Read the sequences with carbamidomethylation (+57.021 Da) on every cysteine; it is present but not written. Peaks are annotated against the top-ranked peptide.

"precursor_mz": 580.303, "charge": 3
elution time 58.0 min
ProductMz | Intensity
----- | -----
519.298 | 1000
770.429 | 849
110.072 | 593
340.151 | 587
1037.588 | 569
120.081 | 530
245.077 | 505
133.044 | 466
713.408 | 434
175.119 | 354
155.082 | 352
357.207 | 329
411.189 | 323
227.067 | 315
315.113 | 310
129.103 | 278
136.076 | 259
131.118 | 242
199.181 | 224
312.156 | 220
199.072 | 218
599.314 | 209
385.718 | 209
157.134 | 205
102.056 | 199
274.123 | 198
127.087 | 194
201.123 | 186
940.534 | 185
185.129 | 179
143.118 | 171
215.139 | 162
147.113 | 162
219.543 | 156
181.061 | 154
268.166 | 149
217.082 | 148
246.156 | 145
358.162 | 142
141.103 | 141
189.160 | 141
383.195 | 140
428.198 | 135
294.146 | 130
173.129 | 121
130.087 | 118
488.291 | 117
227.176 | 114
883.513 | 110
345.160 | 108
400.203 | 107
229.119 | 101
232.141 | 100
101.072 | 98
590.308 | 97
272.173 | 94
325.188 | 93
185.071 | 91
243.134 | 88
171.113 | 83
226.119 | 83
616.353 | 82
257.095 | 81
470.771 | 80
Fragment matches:
175.119  y1
246.156  y2
488.291  y3
616.353  y4
713.408  y5
357.207  y5++
770.429  y6
385.718  y6++
883.513  y7
940.534  y8
470.771  y8++
1037.588  y9
519.298  y9++
599.314  y10++
245.077  b2
358.162  b3
227.067  b2-H2O
340.151  b3-H2O
411.189  b4-H2O
102.056  a1
217.082  a2
127.087  int PG-CO
143.118  int GL-CO
155.082  int PG
157.134  int LA-CO
171.113  int GL
185.129  int LA
201.123  int DL-CO
226.119  int PQ
229.119  int DL
268.166  int PGL
274.123  int LC
315.113  int CPG
325.188  int PGLG
345.160  int ALC
428.198  int LCPG
101.072  imm Q
133.044  imm C(cam)
Peptide: EDLALCPGLGPQK[GG]AR
Probability: 0.99
Mods: a diglycine remnant of ubiquitin on K13; Elemental formula: C73H123N23O24S; Calculated mass: 1737.8832 Da; Bond coverage: 12 of 14; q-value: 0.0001; Protein match: DNA excision repair protein ERCC-1 (ERCC1, P07992); Location: 269-283; Protein's organism: Homo sapiens; Precursor neutral mass: 1737.887 Da; Order taken from the database: E1-D2, A4-L5

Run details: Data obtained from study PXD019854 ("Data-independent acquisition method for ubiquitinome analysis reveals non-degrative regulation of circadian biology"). The sample under study is from Homo sapiens. Digest: trypsin. Acquisition: HCD on Q Exactive.